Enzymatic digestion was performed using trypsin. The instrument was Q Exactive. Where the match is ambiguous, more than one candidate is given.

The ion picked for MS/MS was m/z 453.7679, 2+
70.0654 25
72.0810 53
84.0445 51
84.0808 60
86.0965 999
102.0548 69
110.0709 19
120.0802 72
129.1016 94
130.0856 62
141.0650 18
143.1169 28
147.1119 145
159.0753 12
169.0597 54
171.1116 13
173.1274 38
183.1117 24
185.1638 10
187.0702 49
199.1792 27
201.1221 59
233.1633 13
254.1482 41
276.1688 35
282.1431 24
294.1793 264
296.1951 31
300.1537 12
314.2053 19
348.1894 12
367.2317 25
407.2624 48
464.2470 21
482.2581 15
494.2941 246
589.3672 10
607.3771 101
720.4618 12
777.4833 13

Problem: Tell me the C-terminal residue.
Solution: Residue: lysine (K).

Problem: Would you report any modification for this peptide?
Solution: Nope.

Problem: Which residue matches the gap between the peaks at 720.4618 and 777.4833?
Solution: With a residue mass of 57.0215, glycine (G) matches the gap of 57.0215.

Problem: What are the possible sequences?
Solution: EGLLSIFK [99%]

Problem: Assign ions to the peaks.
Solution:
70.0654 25 unassigned
72.0810 53 unassigned
84.0445 51 immonium E-H2O
84.0808 60 immonium K-NH3
86.0965 999 immonium L/I
102.0548 69 a1
110.0709 19 unassigned
120.0802 72 immonium F
129.1016 94 y1-H2O
130.0856 62 y1-NH3
141.0650 18 unassigned
143.1169 28 int. GL-CO
147.1119 145 y1
159.0753 12 a2
169.0597 54 b2-H2O
171.1116 13 int. GL
173.1274 38 int. LS-CO
183.1117 24 int. LS-H2O
185.1638 10 unassigned
187.0702 49 b2
199.1792 27 unassigned
201.1221 59 int. LS
233.1633 13 unassigned
254.1482 41 unassigned
276.1688 35 y2-H2O
282.1431 24 b3-H2O
294.1793 264 y2
296.1951 31 int. LLS-H2O
300.1537 12 b3
314.2053 19 int. LLS
348.1894 12 int. SIF
367.2317 25 unassigned
407.2624 48 y3
464.2470 21 unassigned
482.2581 15 b5-H2O
494.2941 246 y4
589.3672 10 y5-H2O
607.3771 101 y5
720.4618 12 y6
777.4833 13 y7